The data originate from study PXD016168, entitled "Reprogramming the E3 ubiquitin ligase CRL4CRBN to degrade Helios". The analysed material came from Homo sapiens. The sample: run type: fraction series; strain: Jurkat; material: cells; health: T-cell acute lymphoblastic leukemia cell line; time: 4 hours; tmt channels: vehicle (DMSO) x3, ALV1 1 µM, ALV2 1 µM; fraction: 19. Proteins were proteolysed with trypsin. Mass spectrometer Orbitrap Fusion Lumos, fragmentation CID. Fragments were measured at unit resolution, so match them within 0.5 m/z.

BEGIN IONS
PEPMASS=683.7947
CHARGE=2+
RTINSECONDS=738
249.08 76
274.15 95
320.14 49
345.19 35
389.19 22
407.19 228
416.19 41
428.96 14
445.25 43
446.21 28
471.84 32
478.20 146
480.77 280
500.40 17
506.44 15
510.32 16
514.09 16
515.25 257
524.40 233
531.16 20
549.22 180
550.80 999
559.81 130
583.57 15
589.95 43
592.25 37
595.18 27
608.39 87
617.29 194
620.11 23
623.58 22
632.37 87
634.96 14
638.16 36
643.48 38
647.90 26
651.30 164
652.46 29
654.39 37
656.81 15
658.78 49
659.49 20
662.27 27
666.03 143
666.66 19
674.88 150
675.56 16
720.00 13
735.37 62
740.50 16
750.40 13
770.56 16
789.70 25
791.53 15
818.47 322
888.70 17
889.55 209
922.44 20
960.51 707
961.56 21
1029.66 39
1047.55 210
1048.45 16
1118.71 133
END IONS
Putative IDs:
#1 (tmt)-SEGEGEAASADD	near certain
Molecular formula: C50[13C]4H84N13[15N]O27; Monoisotopic mass: 1365.5735 Da; Matched intensity: 43%; Cleavages seen: 6 of 11; Protein match: BRISC and BRCA1-A complex member 1 (BABAM1, Q9NWV8); Position in protein: 49-60; Taxon: Homo sapiens; Specificity: one end was not made by the enzyme; Residues whose order the peaks leave open: S1-E4, G5-E6
Interpreted peaks:
960.51,b8
818.47,b6
407.19,y4
1047.55,b9
889.55,b7
549.22,y6
674.88,prec-H2O(2+)
478.20,y5
1118.71,b10
632.37,b4
249.08,y2
735.37,y8
320.14,y3
1029.66,b9-H2O
389.19,y4-H2O
961.56,b8 13C
1048.45,b9 13C